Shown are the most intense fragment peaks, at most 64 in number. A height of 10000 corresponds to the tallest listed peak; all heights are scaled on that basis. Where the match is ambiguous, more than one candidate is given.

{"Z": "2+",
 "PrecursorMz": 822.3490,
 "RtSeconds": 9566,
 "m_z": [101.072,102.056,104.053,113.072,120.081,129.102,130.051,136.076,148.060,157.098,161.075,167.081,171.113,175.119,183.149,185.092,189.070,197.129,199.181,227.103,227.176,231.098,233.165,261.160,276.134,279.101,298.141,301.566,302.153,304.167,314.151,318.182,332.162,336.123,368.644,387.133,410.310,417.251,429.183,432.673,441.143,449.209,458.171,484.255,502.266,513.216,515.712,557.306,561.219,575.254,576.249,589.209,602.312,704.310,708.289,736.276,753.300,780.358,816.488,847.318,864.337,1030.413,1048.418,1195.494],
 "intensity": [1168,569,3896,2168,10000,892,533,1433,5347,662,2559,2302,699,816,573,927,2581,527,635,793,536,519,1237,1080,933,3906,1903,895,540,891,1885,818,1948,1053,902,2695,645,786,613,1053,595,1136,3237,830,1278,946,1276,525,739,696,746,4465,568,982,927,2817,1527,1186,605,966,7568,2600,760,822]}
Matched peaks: {"y1": 148.060, "y2": 279.101, "y3": 336.123, "y4": 449.209, "y7": 780.358, "b3": 387.133, "b4": 458.171, "b5": 589.209, "b6": 736.276, "b7": 864.337, "b9": 1048.418, "b10": 1195.494, "y1-H2O": 130.051, "b7-NH3": 847.318, "b9-H2O": 1030.413, "a5": 561.219, "int PS-CO": 157.098, "int GM-CO": 161.075, "int PS-H2O": 167.081, "int LG": 171.113, "int PS": 185.092, "int GM": 189.070, "int PE": 227.103, "int FL-CO": 233.165, "int FL": 261.160, "int FQ": 276.134, "int PEA": 298.141, "int LGM": 302.153, "int PSF-H2O": 314.151, "int FLG": 318.182, "int PSF": 332.162, "int PEAM": 429.183, "int PSFLG": 502.266, "int PEAMF": 576.249, "int PEAMFQ": 704.310, "immonium Q": 101.072, "immonium E": 102.056, "immonium M": 104.053, "immonium F": 120.081}
Plausible peptides:
* C[+57.0215]PEAMFQPSFLGME (0.99)
Calculated mass: 1642.6830 Da; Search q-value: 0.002; Order not fixed by the main ion series: C1-E3, P8-S9

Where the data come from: Source species: Dreissena rostriformis bugensis. Proteolytic enzyme: trypsin. Spectra were acquired on Q Exactive HF-X.